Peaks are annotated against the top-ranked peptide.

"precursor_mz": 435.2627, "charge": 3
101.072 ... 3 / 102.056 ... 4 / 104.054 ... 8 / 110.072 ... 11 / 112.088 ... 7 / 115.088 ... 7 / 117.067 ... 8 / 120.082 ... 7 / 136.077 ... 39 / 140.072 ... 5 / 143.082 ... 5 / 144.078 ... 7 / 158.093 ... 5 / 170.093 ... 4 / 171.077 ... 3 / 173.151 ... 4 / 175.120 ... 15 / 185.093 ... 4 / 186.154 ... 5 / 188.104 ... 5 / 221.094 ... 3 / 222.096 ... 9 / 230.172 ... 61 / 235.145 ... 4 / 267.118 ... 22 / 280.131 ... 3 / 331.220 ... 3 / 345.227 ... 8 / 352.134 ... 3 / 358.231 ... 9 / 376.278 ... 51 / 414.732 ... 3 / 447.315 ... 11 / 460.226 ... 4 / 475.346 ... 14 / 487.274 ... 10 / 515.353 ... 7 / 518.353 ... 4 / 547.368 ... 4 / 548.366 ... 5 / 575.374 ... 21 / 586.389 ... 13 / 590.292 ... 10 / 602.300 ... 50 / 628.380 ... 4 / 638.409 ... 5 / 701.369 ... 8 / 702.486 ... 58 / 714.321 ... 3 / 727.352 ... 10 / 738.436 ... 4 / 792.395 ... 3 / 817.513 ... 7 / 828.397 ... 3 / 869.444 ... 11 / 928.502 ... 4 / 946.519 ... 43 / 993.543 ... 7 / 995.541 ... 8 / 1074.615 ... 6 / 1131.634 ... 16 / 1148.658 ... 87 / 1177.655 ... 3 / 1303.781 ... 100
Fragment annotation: {"376.278": "y1", "702.486": "y4", "817.513": "y5", "358.231": "b1", "487.274": "b2", "602.300": "b3", "701.369": "b4", "928.502": "b6", "515.353": "y2-NH3", "586.389": "y3-NH3", "1303.781": "precursor", "101.072": "imm. Q", "102.056": "imm. E", "112.088": "imm. R-NH3", "230.172": "whole tag"}
Candidates, best first:
- (tmt)-QEDVARK(tmt), 95%
Elemental formula: C50[13C]8H100N14[15N]2O17 | Theoretical neutral mass: 1302.7661 Da | Mass error: +0.1 ppm | Matched intensity: 45% | Bond coverage: 5 of 6 | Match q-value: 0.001 | Order not fixed by the main ion series: A5-R6

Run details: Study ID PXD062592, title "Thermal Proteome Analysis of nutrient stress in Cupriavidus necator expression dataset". The sample originates from Cupriavidus necator H16. The sample was digested using trypsin. For these measurements the instrument was Q Exactive. Fragment peaks have been charge-reduced to 1+ wherever their charge could be determined.